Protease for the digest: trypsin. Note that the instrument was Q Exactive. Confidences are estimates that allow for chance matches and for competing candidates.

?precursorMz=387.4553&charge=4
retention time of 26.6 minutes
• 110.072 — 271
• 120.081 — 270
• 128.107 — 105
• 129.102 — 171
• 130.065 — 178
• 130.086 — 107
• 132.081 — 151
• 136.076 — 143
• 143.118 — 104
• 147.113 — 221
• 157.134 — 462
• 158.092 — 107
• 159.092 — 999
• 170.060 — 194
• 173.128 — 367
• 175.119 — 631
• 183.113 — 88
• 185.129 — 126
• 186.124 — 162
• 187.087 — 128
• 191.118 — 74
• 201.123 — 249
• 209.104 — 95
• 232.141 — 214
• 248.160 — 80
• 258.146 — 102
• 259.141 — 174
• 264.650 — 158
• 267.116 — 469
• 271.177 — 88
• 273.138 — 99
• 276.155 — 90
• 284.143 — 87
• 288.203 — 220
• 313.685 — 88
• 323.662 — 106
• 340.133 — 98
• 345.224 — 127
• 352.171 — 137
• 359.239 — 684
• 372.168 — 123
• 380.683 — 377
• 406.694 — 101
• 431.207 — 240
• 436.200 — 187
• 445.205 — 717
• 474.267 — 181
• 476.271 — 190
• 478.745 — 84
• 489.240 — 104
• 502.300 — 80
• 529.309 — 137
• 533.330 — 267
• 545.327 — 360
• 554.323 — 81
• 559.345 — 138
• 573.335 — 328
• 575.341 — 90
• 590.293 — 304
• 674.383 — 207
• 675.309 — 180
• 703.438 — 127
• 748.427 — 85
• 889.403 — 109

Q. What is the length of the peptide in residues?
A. Residues: 14.

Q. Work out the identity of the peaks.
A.
  159.092 imm(W)
  445.205 b9^2+
  359.239 y3
  175.119 y1
  157.134 internal AI-CO
  380.683 b8^2+
  590.293 y11-NH3^2+
  110.072 imm(H)
  288.203 y2
  436.200 b9-H2O^2+
  264.650 y4-NH3^2+
  352.171 b7^2+
  185.129 internal AI
  372.168 b8-NH3^2+
  889.403 b9
  158.092 y1-NH3
  323.662 b6^2+
  273.138 b5^2+
  271.177 y2-NH3

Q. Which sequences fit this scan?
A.
* RGHGHTGGEIWAIR (99%)

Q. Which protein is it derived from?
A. Oxidase, FAD binding (MXAN_1676, Q1DBP5), residues 144 to 157.